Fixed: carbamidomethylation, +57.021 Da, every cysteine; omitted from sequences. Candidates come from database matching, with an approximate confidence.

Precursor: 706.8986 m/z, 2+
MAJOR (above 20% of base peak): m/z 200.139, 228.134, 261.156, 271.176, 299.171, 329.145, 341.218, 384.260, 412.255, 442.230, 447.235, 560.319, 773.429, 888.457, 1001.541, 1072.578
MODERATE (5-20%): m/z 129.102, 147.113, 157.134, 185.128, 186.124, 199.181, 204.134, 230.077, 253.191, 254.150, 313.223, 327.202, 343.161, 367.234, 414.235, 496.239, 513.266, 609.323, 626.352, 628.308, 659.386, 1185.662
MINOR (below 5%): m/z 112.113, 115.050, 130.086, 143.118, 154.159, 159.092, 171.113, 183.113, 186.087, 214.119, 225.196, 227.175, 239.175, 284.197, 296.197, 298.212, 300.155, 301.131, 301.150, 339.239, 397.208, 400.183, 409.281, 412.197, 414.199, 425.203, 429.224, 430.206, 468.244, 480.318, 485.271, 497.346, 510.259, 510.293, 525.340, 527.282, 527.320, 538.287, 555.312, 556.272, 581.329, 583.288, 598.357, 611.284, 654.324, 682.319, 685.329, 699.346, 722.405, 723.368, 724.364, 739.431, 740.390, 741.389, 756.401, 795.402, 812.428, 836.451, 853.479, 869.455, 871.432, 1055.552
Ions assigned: 147.113 -> y1, 204.134 -> y2, 261.156 -> y3, 447.235 -> y4, 560.319 -> y5, 659.386 -> y6, 773.429 -> y7, 888.457 -> y8, 1001.541 -> y9, 1072.578 -> y10, 1185.662 -> y11, 115.050 -> b2, 228.134 -> b3, 341.218 -> b4, 412.255 -> b5, 525.340 -> b6, 853.479 -> b9, 129.102 -> y1-H2O, 130.086 -> y1-NH3, 186.124 -> y2-H2O, 429.224 -> y4-H2O, 430.206 -> y4-NH3, 756.401 -> y7-NH3, 871.432 -> y8-NH3, 1055.552 -> y10-NH3, 836.451 -> b9-NH3, 200.139 -> a3, 313.223 -> a4, 384.260 -> a5, 497.346 -> a6, 143.118 -> internal GI-CO, 157.134 -> internal IA-CO, 171.113 -> internal GI, 185.128 -> internal IA, 199.181 -> internal II-CO, 214.119 -> internal NV, 227.175 -> internal II, 230.077 -> internal DN, 284.197 -> internal GII, 298.212 -> internal IIA, 300.155 -> internal AID, 301.131 -> internal WGG, 327.202 -> internal NVL, 329.145 -> internal DNV, 343.161 -> internal IDN, 414.199 -> internal AIDN, 442.230 -> internal IDNV, 159.092 -> imm. W
ID: GGIIAIDNVLWGGK
Reliability: firm, 99%
Monoisotopic mass: 1411.7823 Da
Mass error: +0.2 ppm
Matched intensity: 75%
Backbone bonds with an ion: 12 of 13
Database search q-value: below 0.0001
Protein match: Catechol-O-methyltransferase domain-containing protein 1 (COMTD1, E6ZHH2)
Position in protein: 199-212
Precursor neutral mass: 1411.783 Da

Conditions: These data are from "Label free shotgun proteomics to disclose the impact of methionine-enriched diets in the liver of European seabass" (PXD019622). Material from Dicentrarchus labrax was analysed. Recorded for this sample: material: liver; time: 85 days of feeding. The protease used was trypsin. Acquisition was done on Q Exactive.